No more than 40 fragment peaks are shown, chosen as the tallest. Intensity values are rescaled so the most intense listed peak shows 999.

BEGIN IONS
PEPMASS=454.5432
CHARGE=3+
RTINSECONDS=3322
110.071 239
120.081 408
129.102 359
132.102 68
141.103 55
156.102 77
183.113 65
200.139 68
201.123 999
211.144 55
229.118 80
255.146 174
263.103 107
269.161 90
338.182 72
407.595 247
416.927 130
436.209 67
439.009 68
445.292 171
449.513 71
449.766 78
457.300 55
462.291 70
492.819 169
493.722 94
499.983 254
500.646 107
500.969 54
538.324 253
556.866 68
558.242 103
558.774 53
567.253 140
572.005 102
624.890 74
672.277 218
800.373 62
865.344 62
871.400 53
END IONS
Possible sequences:
- DIFDAKNACDHL (0.99)
Mass error: -0.3 ppm
Backbone bonds with an ion: 7 of 11
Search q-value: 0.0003
Species: Homo sapiens
Precursor neutral mass: 1360.608 Da
Assignments: 201.123 (a(2)), 120.081 (Imm-F), 110.071 (Imm-H), 672.277 (y(6)), 567.253 (y(10)++), 263.103 (int FD), 493.722 (y(9)++), 269.161 (y(2)), 229.118 (b(2)), 200.139 (int AK), 132.102 (y(1)), 436.209 (y(8)++), 800.373 (y(7))

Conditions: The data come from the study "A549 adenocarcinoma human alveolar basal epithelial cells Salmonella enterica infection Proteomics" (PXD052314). Species listed for the study: Escherichia coli and Homo sapiens. Recorded for this sample: strain: A549; material: cells. Take into account that no protease digestion was applied to these peptides. Instrument: Orbitrap Exploris 480, HCD.